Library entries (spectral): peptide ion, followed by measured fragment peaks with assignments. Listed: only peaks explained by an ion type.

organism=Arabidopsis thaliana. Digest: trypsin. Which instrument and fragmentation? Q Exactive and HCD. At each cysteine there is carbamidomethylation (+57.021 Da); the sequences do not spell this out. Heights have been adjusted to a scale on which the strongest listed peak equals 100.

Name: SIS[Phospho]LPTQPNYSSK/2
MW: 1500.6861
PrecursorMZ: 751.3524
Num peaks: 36
171.113 1 int. PT-CO
173.129 18 a2
183.113 2 b2-H2O
199.107 1 int. PT
201.124 14 b2
216.134 1 y2-H2O
234.144 3 y2
270.145 30 b3-H3PO4
309.157 3 int. PTQ-H2O
321.177 5 y3
327.167 5 int. PTQ
368.122 10 b3
375.166 1 int. PNY
383.229 32 b4-H3PO4
484.240 2 y4
511.251 13 y9^2
567.792 1 y10^2
598.285 1 y5
602.304 11 y11-H3PO4^2
678.312 1 y6-NH3
695.336 42 y6
701.321 1 int. PTQPNY
702.362 34 precursor-H3PO4^2
709.388 6 b7-H3PO4
742.341 2 precursor-H2O^2
805.387 1 y7-H2O
806.367 4 y7-NH3
823.395 3 y7
924.442 5 y8
1003.488 4 y9-H2O
1004.472 3 y9-NH3
1021.495 100 y9
1083.549 1 b10-H3PO4
1134.581 4 y10
1203.599 5 y11-H3PO4
1301.575 5 y11
Conf.: 99%

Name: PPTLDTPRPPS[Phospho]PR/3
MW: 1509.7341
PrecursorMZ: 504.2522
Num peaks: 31
167.118 1 a2
171.113 4 int. PT-CO
175.119 6 y1
181.097 2 int. PT-H2O
195.113 2 b2
199.108 5 int. PT
254.160 1 y2-H2O
255.145 1 y2-NH3
272.172 67 y2
296.160 1 b3
394.729 1 y7-H3PO4^2
427.220 3 int. PTLD
438.246 1 y4-H3PO4
443.716 1 y7^2
445.253 19 y8-H3PO4^2
471.593 100 precursor-H3PO4^3
494.241 5 y8^2
498.248 3 precursor-H2O^3
524.273 9 b5
535.299 4 y5-H3PO4
551.755 2 y9^2
559.308 9 y10-H3PO4^2
571.303 60 b11-H3PO4^2
608.295 3 y10^2
609.833 22 y11-H3PO4^2
620.287 2 b11^2
625.318 2 b6
633.273 1 y5
649.814 2 y11-H2O^2
658.359 58 y12-H3PO4^2
707.347 12 y12^2
Conf.: 99%

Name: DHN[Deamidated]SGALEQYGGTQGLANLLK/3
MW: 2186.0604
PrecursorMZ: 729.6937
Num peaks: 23
253.093 19 b2
260.197 16 y2
413.172 31 b8^2
477.201 21 b9^2
479.294 14 y9^2
487.322 26 y4
527.804 13 y11-NH3^2
558.360 21 y5
558.734 16 b10^2
583.211 43 b6
681.877 17 y13^2
696.295 75 b7
724.025 49 precursor-NH3^3
758.818 18 b15^2
825.338 58 b8
839.503 25 y8-NH3
856.525 32 y8
953.394 100 b9
1014.594 32 y10
1053.610 24 y11-H2O
1071.618 64 y11
1116.465 22 b10
1234.686 29 y12
Conf.: 95%